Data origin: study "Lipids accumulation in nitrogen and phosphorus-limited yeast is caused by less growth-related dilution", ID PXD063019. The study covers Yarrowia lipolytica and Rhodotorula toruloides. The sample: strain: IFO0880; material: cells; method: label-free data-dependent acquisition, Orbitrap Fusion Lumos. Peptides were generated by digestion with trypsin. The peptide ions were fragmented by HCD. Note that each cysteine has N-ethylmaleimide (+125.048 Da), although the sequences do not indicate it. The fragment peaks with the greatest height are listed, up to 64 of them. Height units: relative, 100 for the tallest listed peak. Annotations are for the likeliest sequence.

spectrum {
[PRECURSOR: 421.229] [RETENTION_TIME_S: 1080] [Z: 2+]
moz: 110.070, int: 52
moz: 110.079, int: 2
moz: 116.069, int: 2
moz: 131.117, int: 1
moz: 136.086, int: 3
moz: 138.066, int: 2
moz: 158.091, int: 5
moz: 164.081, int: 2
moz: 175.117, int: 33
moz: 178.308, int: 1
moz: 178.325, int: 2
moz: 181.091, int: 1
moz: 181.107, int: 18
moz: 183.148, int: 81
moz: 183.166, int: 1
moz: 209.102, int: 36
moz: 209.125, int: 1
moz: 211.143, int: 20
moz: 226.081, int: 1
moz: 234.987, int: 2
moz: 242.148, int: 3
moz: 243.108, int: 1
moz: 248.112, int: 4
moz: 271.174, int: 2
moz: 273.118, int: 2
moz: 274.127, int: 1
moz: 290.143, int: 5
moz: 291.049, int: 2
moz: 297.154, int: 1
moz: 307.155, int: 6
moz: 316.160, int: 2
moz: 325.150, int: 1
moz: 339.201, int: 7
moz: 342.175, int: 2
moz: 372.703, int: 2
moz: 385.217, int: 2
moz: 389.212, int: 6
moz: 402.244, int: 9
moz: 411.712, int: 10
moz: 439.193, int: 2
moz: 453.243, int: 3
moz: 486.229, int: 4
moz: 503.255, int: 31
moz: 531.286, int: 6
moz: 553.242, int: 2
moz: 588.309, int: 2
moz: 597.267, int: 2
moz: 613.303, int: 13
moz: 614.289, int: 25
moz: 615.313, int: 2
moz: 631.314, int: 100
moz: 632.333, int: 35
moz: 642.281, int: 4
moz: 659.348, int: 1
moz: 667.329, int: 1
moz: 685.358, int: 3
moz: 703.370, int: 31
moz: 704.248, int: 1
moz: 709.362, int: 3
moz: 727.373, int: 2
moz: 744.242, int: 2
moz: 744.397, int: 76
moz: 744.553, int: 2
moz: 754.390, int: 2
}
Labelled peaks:
158.091 → y1-17
175.117 → y1
183.148 → a2
211.143 → b2
242.148 → internal-LQ
243.108 → internal-QN
273.118 → y2-17
290.143 → y2
307.155 → y5-18^2+
316.160 → y5^2+
339.201 → b3
342.175 → internal-QNV
372.703 → y6^2+
389.212 → y3
453.243 → b4
486.229 → y4-17
503.255 → y4
613.303 → y5-18
614.289 → y5-17
631.314 → y5
667.329 → b6
727.373 → y6-17
744.397 → y6
Potential peptides:
* PLQNVDR, 0.99
Modified residues: none | Elemental formula: C35H60N12O12 | Matched intensity: 62% | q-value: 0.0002 | Order taken from the database: none